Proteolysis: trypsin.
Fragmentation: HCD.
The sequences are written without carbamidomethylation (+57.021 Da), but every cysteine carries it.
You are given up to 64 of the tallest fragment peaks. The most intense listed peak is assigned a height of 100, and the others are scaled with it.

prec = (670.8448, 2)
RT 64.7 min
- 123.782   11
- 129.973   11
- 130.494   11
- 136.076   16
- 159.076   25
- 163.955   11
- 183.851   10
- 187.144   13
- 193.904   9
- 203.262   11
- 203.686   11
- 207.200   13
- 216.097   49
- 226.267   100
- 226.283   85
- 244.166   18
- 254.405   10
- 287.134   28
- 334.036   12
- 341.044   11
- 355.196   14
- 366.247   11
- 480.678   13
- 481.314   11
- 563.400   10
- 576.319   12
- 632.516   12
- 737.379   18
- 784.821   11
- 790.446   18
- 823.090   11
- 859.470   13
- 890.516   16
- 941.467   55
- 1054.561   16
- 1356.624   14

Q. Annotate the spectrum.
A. immonium Y at 136.076, b2 at 159.076, b3 at 216.097, y2 at 244.166, b4 at 287.134, y3-17 at 355.196, y6 at 737.379, y8 at 941.467, y9 at 1054.561

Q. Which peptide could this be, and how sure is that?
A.
* TGGALGFTYTQPK: 0.99

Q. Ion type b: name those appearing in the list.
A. b2, b3 and b4.